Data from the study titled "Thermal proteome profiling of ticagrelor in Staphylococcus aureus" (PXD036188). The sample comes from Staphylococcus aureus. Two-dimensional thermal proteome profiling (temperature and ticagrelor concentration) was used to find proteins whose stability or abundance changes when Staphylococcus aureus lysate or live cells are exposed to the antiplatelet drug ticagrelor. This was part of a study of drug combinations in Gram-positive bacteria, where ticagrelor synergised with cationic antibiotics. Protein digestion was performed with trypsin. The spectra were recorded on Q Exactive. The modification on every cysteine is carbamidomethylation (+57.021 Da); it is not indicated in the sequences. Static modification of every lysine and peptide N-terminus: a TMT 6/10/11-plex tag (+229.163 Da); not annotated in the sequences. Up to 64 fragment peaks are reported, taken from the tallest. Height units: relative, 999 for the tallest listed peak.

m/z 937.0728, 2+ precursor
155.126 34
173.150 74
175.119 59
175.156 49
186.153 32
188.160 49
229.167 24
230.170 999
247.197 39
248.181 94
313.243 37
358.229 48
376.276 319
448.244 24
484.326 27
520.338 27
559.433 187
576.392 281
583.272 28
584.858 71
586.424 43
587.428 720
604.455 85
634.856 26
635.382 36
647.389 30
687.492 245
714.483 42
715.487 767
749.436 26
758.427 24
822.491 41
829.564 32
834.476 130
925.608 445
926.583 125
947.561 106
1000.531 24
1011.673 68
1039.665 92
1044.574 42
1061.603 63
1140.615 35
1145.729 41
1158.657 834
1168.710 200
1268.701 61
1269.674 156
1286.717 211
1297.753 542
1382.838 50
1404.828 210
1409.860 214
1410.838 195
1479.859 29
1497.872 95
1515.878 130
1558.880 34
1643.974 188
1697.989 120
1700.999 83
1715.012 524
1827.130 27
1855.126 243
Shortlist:
1. KQPNLEEISK - near certain
Intensity explained: 66% | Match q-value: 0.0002 | Residues the ladder does not order: none
Assigned peaks: tag ion at 230.170, y8+ at 1158.657, b2+ at 715.487, b1+ at 587.428, b7+ at 1297.753, y1+ at 376.276, y3+ at 576.392, a2+ at 687.492, y9+ at 1286.717, b6+ at 1168.710, b8+ at 1410.838, a1+ at 559.433, y5+ at 834.476, b4+ at 926.583, y6+ at 947.561, b9+ at 1497.872, b5+ at 1039.665, b6++ at 584.858, a5+ at 1011.673, y7+ at 1061.603, y9-H2O+ at 1268.701, a8+ at 1382.838, y7-NH3+ at 1044.574, b9-H2O+ at 1479.859, PNLEE internal at 583.272, b5++ at 520.338, y9-H2O++ at 634.856, b9++ at 749.436